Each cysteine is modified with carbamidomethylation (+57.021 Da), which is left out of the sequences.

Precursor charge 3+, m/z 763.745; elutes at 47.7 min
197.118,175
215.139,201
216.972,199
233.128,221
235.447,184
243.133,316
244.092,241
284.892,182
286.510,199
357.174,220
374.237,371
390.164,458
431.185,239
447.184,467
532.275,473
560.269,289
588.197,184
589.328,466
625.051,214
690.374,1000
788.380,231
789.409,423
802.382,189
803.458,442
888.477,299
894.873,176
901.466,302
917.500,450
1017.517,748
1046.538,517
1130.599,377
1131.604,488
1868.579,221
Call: TKPYEGIVELLENLTSQNIK
Match confidence: firm
Next best: none close
Modified residues: none; Intensity explained: 72%; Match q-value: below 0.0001; Neutral mass: 2288.213 Da
Peak annotations: y6 690.37, b9 1017.52, y9 1046.54, b10 13C 1131.60, int(PYEG) 447.18, y5 589.33, int(PYE) 390.16, y8 917.50, y7 803.46, b7 789.41, b10 1130.60, y3 374.24, int(EL) 243.13, b8 888.48, int(PYEGI) 560.27, int(EN) 244.09, int(TSQN) 431.19, int(LEN) 357.17, int(LT) 215.14

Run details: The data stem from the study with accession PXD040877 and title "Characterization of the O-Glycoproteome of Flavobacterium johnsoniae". Species of origin: Flavobacterium johnsoniae UW101. Recorded for this sample: strain: UW101; material: soluble fraction; extract: SDS-PAGE gel bands, trypsin digest. Digestion enzyme: trypsin. Instrument = Orbitrap Fusion Lumos.